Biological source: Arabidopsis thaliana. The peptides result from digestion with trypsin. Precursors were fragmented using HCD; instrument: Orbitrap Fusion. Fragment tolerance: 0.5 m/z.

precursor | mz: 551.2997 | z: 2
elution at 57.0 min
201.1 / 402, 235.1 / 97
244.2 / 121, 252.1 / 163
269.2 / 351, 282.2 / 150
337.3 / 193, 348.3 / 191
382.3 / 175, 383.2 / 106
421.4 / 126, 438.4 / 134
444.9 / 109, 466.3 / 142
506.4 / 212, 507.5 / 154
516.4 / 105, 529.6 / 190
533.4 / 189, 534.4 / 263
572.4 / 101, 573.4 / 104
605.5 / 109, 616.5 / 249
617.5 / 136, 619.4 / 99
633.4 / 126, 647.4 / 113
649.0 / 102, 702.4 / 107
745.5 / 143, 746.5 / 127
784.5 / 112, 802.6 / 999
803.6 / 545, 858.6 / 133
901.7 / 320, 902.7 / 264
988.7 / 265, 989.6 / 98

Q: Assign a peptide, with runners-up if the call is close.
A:
1) LSVGESFLIH (0.99)

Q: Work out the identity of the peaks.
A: 802.6 -> y7; 803.6 -> y7 iso1; 201.1 -> b2; 269.2 -> y2; 901.7 -> y8; 988.7 -> y9; 616.5 -> y5; 382.3 -> y3; 282.2 -> b3-H2O; 745.5 -> y6; 784.5 -> y7-H2O; 702.4 -> b7-H2O; 573.4 -> b6; 989.6 -> y9 iso1

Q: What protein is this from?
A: Aspergillus nuclease S1 (AT9943_LOCUS16265, A0A7G2EZ87), residues 104 to 113 (shared; other genes: 2).